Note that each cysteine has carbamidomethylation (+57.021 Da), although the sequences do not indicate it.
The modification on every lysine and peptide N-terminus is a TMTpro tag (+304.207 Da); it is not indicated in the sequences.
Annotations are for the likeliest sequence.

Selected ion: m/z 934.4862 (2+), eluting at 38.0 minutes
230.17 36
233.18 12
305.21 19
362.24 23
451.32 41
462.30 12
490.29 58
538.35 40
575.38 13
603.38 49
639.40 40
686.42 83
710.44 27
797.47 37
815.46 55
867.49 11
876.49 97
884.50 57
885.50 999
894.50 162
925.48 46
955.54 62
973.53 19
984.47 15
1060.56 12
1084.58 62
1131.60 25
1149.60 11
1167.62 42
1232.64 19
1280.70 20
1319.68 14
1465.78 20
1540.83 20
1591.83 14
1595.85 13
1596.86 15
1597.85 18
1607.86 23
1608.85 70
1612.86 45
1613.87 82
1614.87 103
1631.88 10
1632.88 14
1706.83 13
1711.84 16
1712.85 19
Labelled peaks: 451.32 [y1 +K], 538.35 [y2 +S], 639.40 [y3 +T], 710.44 [y4 +A], 797.47 [y5 +S], 884.50 [y6 +S], 955.54 [y7 +A], 1084.58 [y8 +E], 362.24 [b1 +G], 490.29 [b2 +Q], 603.38 [b3 +L], 984.47 [b6 +T[Phospho]EA], 1167.62 [y9-H3PO4], 1280.70 [y10-H3PO4], 686.42 [b4-H3PO4], 815.46 [b5-H3PO4], 973.53 [b7-H3PO4], 1060.56 [b8-H3PO4], 1131.60 [b9-H3PO4], 1232.64 [b10-H3PO4], 1319.68 [b11-H3PO4], 462.30 [a2], 575.38 [a3], 885.50 [p-H3PO4 2+], 925.48 [p-H2O 2+], 305.21 [tag ion]
Peptide candidates:
1. GQLT[Phospho]EASSATSK, probability 99%
Calculated monoisotopic mass: 1866.9585 Da | Intensity explained: 70% | Bonds covered: 11 of 11 | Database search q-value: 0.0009 | From protein: Inositol 1,4,5-trisphosphate-gated calcium channel ITPR2 (ITPR2, Q14571) | Location: 1865-1876 | Protein's organism: Homo sapiens | Order taken from the database: none

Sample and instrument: This sample is of Homo sapiens origin. The sample: run type: fraction series; extract: Fe-NTA phosphopeptide enrichment; fraction: 16. Digested with trypsin. Measured on Orbitrap Ascend (HCD).